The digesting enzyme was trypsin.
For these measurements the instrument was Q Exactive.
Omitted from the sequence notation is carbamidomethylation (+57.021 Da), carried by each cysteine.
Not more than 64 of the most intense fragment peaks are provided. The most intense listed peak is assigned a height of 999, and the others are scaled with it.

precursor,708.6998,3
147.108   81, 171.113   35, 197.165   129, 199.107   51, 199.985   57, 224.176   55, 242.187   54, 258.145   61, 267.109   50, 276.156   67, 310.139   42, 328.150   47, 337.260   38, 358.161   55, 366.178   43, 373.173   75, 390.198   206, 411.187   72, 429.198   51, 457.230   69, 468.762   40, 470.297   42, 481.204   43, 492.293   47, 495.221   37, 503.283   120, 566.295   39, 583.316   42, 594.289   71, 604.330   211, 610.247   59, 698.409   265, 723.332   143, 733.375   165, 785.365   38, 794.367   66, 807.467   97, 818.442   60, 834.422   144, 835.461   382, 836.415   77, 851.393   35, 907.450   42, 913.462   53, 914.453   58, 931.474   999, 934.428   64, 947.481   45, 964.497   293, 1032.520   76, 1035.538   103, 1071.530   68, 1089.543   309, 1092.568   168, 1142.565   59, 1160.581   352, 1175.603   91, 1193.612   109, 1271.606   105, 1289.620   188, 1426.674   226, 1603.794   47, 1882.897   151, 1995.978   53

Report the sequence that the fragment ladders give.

The precursor m/z of 708.6998 at charge 3+ translates to a neutral mass of 2123.078 Da.

y series, C-terminal end first, starting from the mass of water plus a proton (19.018):
y2 276.156: +257.138 = a gap that could be E + K, or R + T
y3 390.198: +114.042 = N
y4 503.283: +113.085 = L/I
y5 604.330: +101.047 = T
y6 733.375: +129.045 = E
y7 834.422: +101.047 = T
y8 931.474: +97.052 = P
y9 1032.520: +101.046 = T
y10 1089.543: +57.023 = G
y11 1160.581: +71.038 = A
y12 1289.620: +129.039 = E
y13 1426.674: +137.054 = H
y 1882.897: +456.223 = residues not identified by this step
y 1995.978: +113.081 = L/I
What is left from the last y ion to MH+: 128.11 = K

b series, reading in from the N-terminus, initial value a proton (1.007):
b2 242.187: +241.180 = a gap that could be K + L/I
b4 470.297: +228.110 = a gap that could be D + L/I, or E + V, or M + P
b6 698.409: +228.112 = a gap that could be D + L/I, or E + V, or M + P
b7 835.461: +137.052 = H
b9 1035.538: +200.077 = a gap that could be A + E
b10 1092.568: +57.030 = G
b11 1193.612: +101.044 = T

Together the steps give KL[228.110 Da][228.112 Da]HEAGTPTETLN[257.138 Da], with each open stretch written as its mass. L = Leu or Ile.

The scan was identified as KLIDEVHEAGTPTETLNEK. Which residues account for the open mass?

228.110: ID, 228.111 by calculation
228.112: EV, 228.111 by calculation
257.138: EK, 257.138 by calculation
Total: 2123.075 Da calculated, 2123.078 Da from the precursor.

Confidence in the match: confident, 99%
Explained peaks: 931.474 y8; 835.461 b7; 1160.581 y11; 1089.543 y10; 698.409 b6; 1426.674 y13; 604.330 y5; 390.198 y3; 1289.620 y12; 1092.568 b10; 733.375 y6; 1882.897 y17; 834.422 y7; 503.283 y4; 1193.612 b11; 1271.606 y12-H2O; 1035.538 b9; 807.467 a7; 1175.603 b11-H2O; 1032.520 y9; 373.173 y3-NH3; 457.230 y8-H2O++; 1071.530 y10-H2O; 276.156 y2; 258.145 y2-H2O; 818.442 b7-NH3; 1142.565 y11-H2O; 914.453 y8-NH3; 358.161 internal IDE; 224.176 b2-H2O; 242.187 b2; 913.462 y8-H2O; 1995.978 y18; 429.198 internal TPTE; 199.107 internal TP; 267.109 internal HE; 1603.794 b15-H2O; 328.150 internal PTE; 947.481 b8-NH3; 366.178 internal EVH; 481.204 internal DEVH; 310.139 internal PTE-H2O; 470.297 b4; 337.260 b3-H2O; 495.221 internal EVHE; 171.113 internal TP-CO